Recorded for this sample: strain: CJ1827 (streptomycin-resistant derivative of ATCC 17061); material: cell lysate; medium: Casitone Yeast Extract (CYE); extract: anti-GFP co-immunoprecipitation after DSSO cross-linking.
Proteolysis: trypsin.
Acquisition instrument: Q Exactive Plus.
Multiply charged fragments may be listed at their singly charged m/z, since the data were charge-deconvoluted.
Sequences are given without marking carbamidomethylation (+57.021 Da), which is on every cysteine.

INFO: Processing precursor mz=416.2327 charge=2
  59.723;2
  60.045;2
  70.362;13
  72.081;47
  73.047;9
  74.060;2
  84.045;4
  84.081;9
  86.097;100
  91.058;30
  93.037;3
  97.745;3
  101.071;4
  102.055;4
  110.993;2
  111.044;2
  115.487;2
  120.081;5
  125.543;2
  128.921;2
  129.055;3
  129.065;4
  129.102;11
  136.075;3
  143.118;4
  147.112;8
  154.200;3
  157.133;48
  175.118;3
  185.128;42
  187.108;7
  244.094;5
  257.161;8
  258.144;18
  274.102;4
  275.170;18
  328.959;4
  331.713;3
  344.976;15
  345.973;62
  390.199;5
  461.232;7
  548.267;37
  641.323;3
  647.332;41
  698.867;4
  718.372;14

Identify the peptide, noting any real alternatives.
LAVSADQK
Confidence: 99%

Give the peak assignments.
{"y1": 147.112, "y2": 275.170, "y3": 390.199, "y4": 461.232, "y5": 548.267, "y6": 647.332, "y7": 718.372, "b2": 185.128, "y1-H2O": 129.102, "y2-H2O": 257.161, "y2-NH3": 258.144, "a2": 157.133, "int VS": 187.108, "int DQ": 244.094, "int SAD": 274.102, "imm(S)": 60.045, "imm(V)": 72.081, "imm(Q-NH3)": 84.045, "imm(K-NH3)": 84.081, "imm(L/I)": 86.097, "imm(Q)": 101.071}

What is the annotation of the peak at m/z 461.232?
The signal at m/z 461.232 is annotated y4: the last 4 residues (ADQK), charge 1+.

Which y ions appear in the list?
y1, y2, y3, y4, y5, y6 and y7.

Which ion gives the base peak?
The peak at m/z 86.097 is assigned to imm(L/I), which represents the immonium ion of leucine or isoleucine.